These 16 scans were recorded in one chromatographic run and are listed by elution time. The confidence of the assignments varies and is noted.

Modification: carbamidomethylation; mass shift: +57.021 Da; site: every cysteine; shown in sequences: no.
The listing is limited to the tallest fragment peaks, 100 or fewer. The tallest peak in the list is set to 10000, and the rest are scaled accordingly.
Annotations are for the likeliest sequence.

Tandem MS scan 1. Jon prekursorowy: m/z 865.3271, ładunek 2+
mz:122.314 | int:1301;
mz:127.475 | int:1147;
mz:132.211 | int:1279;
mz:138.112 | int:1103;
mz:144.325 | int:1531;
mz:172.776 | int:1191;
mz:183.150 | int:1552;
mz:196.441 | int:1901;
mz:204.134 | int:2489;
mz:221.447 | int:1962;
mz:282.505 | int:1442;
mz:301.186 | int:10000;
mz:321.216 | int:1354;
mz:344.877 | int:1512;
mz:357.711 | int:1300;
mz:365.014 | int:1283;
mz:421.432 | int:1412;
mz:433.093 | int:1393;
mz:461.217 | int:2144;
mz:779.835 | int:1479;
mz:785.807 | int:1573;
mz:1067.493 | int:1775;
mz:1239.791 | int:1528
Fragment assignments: {"204.134": "y2", "301.186": "y3", "461.217": "y4"}
Peptide: CSAMGSDGNCTQCPGK [possible]

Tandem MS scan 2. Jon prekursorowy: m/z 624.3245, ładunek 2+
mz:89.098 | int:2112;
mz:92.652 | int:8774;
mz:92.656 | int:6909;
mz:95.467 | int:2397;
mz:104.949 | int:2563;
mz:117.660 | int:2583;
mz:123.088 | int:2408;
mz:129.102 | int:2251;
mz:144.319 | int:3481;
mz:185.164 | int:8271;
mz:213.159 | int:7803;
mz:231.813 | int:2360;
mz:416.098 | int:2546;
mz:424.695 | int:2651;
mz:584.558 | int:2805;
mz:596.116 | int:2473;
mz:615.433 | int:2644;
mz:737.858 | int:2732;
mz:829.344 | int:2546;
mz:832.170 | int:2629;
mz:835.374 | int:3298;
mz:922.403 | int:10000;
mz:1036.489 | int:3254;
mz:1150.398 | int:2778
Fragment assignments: {"185.164": "a2", "213.159": "b2", "835.374": "y7", "922.403": "y8"}
Peptide: VLLSGCNLSER [probable]
Calculated mass: 1246.6340 Da
Cleavages seen: 3 of 10
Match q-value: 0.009

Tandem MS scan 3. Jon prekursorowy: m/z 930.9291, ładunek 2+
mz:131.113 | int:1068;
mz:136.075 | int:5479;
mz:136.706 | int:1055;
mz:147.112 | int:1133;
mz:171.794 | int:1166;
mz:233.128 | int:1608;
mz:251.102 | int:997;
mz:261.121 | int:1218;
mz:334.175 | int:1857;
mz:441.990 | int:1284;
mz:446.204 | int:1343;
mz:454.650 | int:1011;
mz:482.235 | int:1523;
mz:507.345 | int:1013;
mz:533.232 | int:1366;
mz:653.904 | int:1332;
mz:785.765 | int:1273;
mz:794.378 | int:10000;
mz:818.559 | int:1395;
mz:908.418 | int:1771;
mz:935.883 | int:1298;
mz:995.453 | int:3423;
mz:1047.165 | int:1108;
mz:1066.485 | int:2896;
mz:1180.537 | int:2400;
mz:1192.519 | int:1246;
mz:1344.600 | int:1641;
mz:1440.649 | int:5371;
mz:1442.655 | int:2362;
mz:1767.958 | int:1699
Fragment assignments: {"136.075": "immonium Y", "233.128": "int PY-CO", "251.102": "int YS", "261.121": "int PY", "334.175": "b3", "446.204": "y9-NH3++", "482.235": "y4", "533.232": "int PYNAS", "794.378": "y8", "908.418": "y9", "995.453": "y10", "1066.485": "y11", "1180.537": "y12", "1440.649": "y14"}
Peptide: GLYSPYNASNPGSAYGSR [probable]
Calculated mass: 1859.8438 Da
Cleavages seen: 8 of 17
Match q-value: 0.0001

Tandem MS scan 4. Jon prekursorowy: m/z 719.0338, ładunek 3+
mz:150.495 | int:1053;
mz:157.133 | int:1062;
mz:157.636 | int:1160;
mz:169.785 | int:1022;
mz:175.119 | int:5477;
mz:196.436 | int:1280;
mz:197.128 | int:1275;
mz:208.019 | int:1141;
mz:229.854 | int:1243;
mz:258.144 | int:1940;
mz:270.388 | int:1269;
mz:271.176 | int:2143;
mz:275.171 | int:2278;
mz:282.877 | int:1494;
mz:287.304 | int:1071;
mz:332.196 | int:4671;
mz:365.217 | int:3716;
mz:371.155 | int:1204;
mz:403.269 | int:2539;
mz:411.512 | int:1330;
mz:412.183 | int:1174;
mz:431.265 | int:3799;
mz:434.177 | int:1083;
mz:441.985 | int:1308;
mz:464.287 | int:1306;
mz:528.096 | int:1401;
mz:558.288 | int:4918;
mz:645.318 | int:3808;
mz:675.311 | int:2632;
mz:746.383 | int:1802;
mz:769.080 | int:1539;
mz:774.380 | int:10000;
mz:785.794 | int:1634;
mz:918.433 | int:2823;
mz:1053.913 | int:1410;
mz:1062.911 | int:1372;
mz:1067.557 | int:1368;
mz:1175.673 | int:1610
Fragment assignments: {"258.144": "y2-NH3", "275.171": "y2", "365.217": "int AVPP", "371.155": "int SPAD", "412.183": "int PADQ", "464.287": "int PPVAV", "558.288": "y5", "645.318": "y6", "675.311": "b6", "746.383": "a7", "774.380": "b7", "918.433": "y8", "1067.557": "b10"}
Peptide: KVESCAVPPVAVCLSPADQK [probable]
Calculated mass: 2154.0813 Da
Cleavages seen: 7 of 19
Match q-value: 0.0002

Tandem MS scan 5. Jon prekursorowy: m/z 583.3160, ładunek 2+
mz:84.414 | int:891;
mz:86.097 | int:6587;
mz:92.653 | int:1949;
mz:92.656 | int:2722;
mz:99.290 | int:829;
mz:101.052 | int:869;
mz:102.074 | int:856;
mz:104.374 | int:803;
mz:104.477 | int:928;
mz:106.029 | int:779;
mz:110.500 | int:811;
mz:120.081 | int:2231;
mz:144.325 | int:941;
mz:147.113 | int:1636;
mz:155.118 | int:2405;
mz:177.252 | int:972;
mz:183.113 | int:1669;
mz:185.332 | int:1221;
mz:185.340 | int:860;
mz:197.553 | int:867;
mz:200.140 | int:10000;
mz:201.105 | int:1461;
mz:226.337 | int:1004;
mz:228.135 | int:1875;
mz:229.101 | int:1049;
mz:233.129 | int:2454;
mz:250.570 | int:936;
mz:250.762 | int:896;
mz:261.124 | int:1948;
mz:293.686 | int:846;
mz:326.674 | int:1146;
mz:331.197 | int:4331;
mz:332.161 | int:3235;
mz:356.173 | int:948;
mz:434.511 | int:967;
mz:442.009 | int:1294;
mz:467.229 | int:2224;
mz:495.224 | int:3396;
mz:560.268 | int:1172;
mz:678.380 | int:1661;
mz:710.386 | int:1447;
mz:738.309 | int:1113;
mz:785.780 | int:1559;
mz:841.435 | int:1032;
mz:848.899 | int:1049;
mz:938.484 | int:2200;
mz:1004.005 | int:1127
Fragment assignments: {"86.097": "immonium L/I", "147.113": "y1", "200.140": "a2", "228.135": "b2", "331.197": "y3", "332.161": "int PYA", "495.224": "int PYAY", "678.380": "y6", "841.435": "y7", "938.484": "y8"}
Peptide: NLPYAYIPSK [confident]
Calculated mass: 1164.6179 Da
Cleavages seen: 5 of 9
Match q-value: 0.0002

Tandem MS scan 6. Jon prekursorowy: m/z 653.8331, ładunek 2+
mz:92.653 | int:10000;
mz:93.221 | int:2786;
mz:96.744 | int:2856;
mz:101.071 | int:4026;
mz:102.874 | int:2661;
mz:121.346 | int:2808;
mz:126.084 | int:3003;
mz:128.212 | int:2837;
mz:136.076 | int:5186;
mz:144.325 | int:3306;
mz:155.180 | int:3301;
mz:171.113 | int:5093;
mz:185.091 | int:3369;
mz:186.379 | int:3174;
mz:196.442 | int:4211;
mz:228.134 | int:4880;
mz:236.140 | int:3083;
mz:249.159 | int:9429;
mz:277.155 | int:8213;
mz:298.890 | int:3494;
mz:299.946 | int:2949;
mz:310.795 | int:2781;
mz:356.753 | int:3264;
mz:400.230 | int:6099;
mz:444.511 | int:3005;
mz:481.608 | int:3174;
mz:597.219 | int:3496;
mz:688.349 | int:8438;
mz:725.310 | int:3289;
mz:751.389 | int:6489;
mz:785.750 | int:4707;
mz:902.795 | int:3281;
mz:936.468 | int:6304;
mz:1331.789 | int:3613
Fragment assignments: {"101.071": "immonium Q", "171.113": "b2", "751.389": "y7", "936.468": "y9"}
Peptide: LGAEGQGFGIAMR [probable]
Calculated mass: 1305.6500 Da
Cleavages seen: 3 of 12
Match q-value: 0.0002

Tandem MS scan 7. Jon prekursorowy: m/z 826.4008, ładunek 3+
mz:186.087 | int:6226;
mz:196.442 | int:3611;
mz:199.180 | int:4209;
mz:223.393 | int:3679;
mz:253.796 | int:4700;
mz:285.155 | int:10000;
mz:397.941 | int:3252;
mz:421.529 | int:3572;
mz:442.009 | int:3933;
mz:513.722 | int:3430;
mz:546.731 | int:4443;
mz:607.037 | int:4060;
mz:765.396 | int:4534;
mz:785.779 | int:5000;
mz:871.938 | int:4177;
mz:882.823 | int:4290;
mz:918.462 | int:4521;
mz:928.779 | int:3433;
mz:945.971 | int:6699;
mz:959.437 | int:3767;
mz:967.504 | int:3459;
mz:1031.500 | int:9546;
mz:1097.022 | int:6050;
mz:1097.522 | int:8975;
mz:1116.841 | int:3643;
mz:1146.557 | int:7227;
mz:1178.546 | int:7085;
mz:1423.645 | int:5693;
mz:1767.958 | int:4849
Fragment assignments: {"186.087": "b2", "285.155": "b3", "871.938": "y17++", "959.437": "b19++", "1031.500": "y20++", "1097.022": "y21++", "1097.522": "y21++ M+1", "1146.557": "y22++"}
Peptide: NAVMGDFVDSQIGADRPGSASVQR [possible]

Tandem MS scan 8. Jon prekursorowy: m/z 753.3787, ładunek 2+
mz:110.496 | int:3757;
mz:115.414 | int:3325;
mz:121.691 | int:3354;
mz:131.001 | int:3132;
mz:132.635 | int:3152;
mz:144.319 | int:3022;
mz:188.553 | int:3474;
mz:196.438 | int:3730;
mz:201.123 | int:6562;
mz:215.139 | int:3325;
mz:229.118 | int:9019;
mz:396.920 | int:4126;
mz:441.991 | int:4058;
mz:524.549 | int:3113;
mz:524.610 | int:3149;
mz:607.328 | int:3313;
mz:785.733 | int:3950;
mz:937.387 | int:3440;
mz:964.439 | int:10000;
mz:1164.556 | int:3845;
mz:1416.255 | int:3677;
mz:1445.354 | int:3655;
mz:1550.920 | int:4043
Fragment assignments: {"201.123": "a2", "229.118": "b2", "964.439": "y8", "1164.556": "y10"}
Peptide: VELTVSCDNLLDK [probable]
Calculated mass: 1504.7443 Da
Cleavages seen: 3 of 12
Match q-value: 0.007

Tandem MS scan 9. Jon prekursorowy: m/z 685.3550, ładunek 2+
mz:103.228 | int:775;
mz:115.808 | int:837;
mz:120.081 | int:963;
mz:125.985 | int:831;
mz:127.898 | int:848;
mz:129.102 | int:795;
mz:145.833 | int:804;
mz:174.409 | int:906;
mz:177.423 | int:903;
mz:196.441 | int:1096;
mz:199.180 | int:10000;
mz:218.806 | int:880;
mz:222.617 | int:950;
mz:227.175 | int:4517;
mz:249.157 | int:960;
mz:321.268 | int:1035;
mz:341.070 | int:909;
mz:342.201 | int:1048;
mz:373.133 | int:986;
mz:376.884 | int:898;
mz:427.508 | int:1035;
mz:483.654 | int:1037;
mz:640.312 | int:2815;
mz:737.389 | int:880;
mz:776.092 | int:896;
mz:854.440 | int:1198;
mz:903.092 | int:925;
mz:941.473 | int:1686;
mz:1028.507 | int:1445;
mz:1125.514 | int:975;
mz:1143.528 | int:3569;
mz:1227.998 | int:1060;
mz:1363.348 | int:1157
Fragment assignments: {"120.081": "immonium F", "129.102": "y1-H2O", "199.180": "a2", "227.175": "b2", "342.201": "b3", "640.312": "y5", "854.440": "y7", "941.473": "y8", "1028.507": "y9", "1125.514": "y10-H2O", "1143.528": "y10"}
Peptide: LLDSSTLTNMFK [probable]
Calculated mass: 1368.6959 Da
Cleavages seen: 5 of 11
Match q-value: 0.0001

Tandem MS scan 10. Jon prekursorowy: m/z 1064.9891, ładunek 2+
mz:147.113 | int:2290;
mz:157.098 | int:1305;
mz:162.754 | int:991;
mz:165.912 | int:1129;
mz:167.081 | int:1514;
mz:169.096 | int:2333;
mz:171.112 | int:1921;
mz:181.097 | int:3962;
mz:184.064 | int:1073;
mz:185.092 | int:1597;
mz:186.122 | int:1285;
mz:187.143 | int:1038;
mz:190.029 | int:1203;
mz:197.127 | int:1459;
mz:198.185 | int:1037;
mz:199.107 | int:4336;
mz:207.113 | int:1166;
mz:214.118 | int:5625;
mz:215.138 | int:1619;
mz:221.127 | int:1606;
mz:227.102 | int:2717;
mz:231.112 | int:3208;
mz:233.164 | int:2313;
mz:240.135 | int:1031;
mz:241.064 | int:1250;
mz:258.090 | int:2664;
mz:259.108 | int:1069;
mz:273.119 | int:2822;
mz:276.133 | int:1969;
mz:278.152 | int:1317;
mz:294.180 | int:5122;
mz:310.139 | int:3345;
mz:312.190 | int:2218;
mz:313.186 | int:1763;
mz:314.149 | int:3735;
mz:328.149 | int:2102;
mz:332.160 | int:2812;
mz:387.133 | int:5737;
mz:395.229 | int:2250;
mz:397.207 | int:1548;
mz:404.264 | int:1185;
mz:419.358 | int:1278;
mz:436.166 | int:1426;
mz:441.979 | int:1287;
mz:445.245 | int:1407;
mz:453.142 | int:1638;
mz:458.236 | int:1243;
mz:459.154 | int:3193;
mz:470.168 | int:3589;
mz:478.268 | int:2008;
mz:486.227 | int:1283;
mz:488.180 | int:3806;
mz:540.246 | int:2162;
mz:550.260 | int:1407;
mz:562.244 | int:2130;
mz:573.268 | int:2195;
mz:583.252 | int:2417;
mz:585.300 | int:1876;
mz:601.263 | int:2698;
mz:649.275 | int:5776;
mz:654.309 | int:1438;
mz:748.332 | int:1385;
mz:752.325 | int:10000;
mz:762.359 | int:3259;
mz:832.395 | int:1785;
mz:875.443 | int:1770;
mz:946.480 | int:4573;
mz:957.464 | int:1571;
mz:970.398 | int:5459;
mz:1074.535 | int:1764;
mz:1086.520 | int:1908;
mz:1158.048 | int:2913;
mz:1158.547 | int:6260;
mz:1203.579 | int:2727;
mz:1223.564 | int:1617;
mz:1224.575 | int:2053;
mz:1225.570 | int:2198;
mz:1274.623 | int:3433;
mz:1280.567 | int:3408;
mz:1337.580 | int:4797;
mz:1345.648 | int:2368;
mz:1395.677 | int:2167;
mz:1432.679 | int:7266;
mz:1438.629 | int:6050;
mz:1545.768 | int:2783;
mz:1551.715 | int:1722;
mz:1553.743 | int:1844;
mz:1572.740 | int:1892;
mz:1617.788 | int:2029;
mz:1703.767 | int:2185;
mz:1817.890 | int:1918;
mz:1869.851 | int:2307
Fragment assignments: {"147.113": "y1", "221.127": "a2", "231.112": "b2-H2O", "294.180": "y2", "312.190": "int PTI", "459.154": "int PDMD", "540.246": "y4", "583.252": "y10-H2O++", "752.325": "y6", "970.398": "y8", "1280.567": "y11", "1337.580": "y12", "1438.629": "y13", "1551.715": "y14"}
Peptide: FTMPTITGPNVSMPDMDFK [confident]
Calculated mass: 2127.9679 Da
Cleavages seen: 9 of 18
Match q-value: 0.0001
Probable co-eluting peptide: CPETLFQPSFIGMESAGIHETTYNSIMK, charge 3, m/z 1063.50; its peaks: b2 258.090, y2 278.152, b3 387.133, y4 478.268, b4 488.180, b5 601.263, b6 748.332, y8 957.464, y10 1223.564

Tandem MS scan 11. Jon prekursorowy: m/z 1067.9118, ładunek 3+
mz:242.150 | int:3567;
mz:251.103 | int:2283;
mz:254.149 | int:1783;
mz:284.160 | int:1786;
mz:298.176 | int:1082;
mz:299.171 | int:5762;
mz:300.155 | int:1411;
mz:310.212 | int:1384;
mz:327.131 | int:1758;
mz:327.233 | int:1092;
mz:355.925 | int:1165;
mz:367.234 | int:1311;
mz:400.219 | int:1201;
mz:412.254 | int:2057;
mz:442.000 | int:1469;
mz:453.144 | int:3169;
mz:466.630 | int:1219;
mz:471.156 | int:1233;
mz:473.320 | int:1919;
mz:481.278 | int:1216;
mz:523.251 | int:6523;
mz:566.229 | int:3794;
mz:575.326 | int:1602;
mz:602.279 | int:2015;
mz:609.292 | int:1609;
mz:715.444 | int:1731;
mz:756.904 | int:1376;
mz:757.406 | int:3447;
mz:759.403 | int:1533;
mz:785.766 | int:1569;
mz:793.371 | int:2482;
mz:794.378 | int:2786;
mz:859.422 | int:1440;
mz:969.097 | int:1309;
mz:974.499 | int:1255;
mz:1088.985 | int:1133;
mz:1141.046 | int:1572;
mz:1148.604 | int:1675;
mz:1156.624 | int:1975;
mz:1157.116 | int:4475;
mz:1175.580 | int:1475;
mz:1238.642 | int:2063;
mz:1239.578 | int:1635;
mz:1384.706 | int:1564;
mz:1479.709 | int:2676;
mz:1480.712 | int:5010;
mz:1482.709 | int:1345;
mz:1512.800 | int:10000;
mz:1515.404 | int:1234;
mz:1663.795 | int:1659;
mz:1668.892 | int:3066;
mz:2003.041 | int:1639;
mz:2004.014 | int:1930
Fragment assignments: {"254.149": "int GVP", "299.171": "b3", "300.155": "int EIG", "310.212": "int PIV", "367.234": "int PIVG", "412.254": "b4", "473.320": "y4", "481.278": "int PIVGN", "715.444": "y6", "756.904": "y13++", "1156.624": "y21++", "1157.116": "y21++ M+1", "1512.800": "y13", "1668.892": "y15"}
Peptide: GQILTLTYPIVGNYGVPNTQELDEIGLRK [probable]
Calculated mass: 3200.7081 Da
Cleavages seen: 7 of 28
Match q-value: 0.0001

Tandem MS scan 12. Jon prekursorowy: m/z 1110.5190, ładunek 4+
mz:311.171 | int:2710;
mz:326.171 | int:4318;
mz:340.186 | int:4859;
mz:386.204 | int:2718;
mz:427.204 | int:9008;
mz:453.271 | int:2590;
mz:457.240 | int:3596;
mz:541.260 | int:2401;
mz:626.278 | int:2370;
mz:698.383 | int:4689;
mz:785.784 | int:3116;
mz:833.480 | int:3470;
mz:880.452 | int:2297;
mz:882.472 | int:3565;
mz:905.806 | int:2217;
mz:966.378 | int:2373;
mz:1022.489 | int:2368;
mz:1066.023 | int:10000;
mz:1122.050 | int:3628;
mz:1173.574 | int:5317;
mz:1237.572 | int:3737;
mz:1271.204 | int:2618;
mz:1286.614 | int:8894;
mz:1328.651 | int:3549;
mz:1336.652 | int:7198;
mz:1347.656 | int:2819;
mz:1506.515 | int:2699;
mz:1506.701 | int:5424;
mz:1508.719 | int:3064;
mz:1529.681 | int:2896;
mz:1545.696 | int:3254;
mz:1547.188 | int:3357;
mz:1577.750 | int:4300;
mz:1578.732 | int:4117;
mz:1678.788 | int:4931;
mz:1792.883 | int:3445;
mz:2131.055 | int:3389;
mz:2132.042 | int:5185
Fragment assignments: {"326.171": "int PDL", "340.186": "int PEL", "386.204": "b5", "427.204": "y3", "453.271": "int PELL", "541.260": "int PDLSQ", "698.383": "b8", "882.472": "y7", "1066.023": "y18++", "1173.574": "y20++", "1328.651": "y11-H2O", "1506.701": "y12", "1545.696": "y27++", "1577.750": "y13", "1678.788": "y14", "2131.055": "y18", "2132.042": "y18 M+1"}
Peptide: LGGSALAQCYSQLGDCSPDLSQPELLTACFDTTQTLIHDR [probable]
Calculated mass: 4438.0516 Da
Cleavages seen: 10 of 39
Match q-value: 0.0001

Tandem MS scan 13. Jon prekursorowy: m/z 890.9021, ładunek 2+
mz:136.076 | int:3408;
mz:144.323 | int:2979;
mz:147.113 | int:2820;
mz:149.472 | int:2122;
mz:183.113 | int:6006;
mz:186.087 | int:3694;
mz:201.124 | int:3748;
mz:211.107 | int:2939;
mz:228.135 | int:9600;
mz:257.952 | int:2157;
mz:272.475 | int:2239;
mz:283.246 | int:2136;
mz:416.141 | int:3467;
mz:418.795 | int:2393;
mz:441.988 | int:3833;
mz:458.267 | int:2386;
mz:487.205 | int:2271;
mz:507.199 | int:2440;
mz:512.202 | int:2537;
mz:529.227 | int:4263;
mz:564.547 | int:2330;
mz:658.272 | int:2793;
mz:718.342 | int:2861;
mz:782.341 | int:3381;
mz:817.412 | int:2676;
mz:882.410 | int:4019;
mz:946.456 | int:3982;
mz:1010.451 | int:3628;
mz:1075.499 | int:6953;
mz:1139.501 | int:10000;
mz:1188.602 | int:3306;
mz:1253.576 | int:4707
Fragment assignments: {"147.113": "y1", "211.107": "b2-NH3", "228.135": "b2", "416.141": "int NADD", "487.205": "int DIEE", "507.199": "int VMEM[Oxidation]", "512.202": "b5-NH3", "529.227": "b5", "718.342": "y6-CH4SO", "782.341": "y6", "817.412": "y7-CH4SO", "946.456": "y8-CH4SO", "1010.451": "y8", "1075.499": "y9-CH4SO", "1139.501": "y9"}
Peptide: INADDIEEVMEM[Oxidation]LDK [possible]; INADDIEEVM[Oxidation]EMLDK [unlikely]

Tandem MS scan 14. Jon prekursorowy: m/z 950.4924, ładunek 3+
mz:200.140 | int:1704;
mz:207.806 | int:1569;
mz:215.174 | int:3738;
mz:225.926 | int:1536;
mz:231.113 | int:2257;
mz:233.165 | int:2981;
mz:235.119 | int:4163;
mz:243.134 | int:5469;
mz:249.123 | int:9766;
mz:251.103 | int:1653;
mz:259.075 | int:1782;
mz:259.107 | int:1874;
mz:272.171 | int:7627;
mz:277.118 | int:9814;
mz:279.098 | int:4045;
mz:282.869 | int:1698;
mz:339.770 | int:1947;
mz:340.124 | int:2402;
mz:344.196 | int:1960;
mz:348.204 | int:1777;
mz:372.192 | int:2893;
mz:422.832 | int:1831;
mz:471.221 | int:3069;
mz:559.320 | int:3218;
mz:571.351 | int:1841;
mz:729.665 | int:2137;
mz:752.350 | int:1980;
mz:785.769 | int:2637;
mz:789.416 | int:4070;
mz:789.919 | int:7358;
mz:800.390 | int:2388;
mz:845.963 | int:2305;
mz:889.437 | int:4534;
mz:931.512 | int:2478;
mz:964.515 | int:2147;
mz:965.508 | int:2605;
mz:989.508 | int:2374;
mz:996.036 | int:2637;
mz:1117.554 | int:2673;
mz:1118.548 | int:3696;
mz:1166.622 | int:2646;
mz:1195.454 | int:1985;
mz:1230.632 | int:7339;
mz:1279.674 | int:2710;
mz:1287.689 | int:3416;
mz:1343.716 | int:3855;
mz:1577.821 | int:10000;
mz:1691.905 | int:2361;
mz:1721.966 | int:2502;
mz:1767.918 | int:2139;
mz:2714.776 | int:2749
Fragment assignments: {"249.123": "a2", "259.107": "b2-H2O", "277.118": "b2", "348.204": "int LPH", "372.192": "b3-H2O", "471.221": "int IENN", "559.320": "y5", "789.416": "y14++", "789.919": "y14++ M+1", "845.963": "y15++", "889.437": "y8", "1117.554": "y10", "1118.548": "y10 M+1", "1230.632": "y11", "1343.716": "y12", "1577.821": "y14"}
Peptide: EFIENNLEAVLPHLLEVNTDNQAVK [probable]
Calculated mass: 2848.4607 Da
Cleavages seen: 8 of 24
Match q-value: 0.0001

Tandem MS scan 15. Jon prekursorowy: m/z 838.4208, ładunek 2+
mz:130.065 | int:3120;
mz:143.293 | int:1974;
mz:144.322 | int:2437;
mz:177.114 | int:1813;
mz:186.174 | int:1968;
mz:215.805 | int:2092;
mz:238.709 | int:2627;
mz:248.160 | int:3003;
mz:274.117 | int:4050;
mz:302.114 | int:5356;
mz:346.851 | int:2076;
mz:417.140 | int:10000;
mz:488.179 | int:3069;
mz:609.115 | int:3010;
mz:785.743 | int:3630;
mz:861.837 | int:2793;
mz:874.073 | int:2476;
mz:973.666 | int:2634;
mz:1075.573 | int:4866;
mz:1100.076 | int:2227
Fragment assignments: {"248.160": "y2", "274.117": "a2", "302.114": "b2", "417.140": "b3", "488.179": "b4", "1075.573": "y9"}
Peptide: DWDALNENIMLLTK [probable]
Calculated mass: 1674.8287 Da
Cleavages seen: 5 of 13
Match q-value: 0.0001

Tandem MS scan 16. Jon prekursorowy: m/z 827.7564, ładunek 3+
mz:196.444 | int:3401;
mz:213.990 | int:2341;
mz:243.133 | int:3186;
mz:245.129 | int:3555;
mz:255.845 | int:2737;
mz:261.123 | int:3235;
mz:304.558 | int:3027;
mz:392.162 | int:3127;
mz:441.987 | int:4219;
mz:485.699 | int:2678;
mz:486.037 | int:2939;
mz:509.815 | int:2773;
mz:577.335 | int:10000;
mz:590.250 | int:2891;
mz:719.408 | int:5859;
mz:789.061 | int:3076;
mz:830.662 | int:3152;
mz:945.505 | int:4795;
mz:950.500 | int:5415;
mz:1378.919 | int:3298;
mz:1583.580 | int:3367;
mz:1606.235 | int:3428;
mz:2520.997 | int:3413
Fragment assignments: {"245.129": "b2", "392.162": "int MPY", "577.335": "y5", "719.408": "b6", "945.505": "b8", "950.500": "y8"}
Peptide: FPLTFIPEANCQILEMPYIGK [probable]
Calculated mass: 2480.2484 Da
Cleavages seen: 5 of 20
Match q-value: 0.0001

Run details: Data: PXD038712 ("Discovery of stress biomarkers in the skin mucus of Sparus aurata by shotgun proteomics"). The sample derives from Sparus aurata. Gilthead seabream were exposed to mild and more intense levels of different stressors (overcrowding, repeated net-handling, hypoxia) in triplicate tanks, with four fish per tank sampled. Skin mucus proteomes were profiled by shotgun proteomics to find minimally invasive stress biomarkers and stress-related pathway changes. Recorded for this sample: material: skin mucus; treatment: hypoxia. Peptides were generated by digestion with trypsin. Mass spectrometer: Q Exactive.